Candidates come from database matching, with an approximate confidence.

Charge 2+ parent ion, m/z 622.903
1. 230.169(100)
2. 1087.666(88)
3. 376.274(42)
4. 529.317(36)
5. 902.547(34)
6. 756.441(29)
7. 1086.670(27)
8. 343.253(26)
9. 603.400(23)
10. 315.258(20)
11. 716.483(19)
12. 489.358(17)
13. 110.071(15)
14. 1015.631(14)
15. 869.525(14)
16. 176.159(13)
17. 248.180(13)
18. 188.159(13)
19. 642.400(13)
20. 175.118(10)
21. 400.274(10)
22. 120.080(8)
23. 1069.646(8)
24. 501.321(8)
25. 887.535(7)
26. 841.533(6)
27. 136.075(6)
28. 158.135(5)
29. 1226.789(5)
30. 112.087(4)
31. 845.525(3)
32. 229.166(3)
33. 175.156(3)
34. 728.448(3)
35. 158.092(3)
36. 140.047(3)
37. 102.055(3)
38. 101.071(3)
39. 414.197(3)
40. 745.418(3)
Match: [+229.1629]-LGEINIK[+229.1629]
Est. probability: 90%
Runners-up: [+229.1629]-LGELNLK[+229.1629] (5%)
Chemical formula: C51[13C]8H103N11[15N]2O15
Calculated monoisotopic mass: 1243.7906 Da
Share of listed intensity explained: 62%
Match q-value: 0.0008
Peak identities for the first candidate:
  102.055 immonium E
  230.169 intact tag
  315.258 a1
  343.253 b1
  376.274 y1
  400.274 b2
  414.197 GEIN internal
  489.358 y2
  501.321 a3
  529.317 b3
  603.400 y3
  642.400 b4
  716.483 y4
  728.448 a5
  756.441 b5
  841.533 a6
  845.525 y5
  869.525 b6
  902.547 y6

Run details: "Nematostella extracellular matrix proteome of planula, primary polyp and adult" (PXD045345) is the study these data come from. The origin of the sample is Nematostella vectensis. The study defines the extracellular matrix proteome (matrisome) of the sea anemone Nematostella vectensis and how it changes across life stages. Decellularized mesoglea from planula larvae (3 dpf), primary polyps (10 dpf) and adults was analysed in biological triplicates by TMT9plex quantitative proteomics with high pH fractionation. Conditions of this sample: material: decellularized mesoglea (extracellular matrix). The proteins underwent trypsin digestion. Spectra from Q Exactive.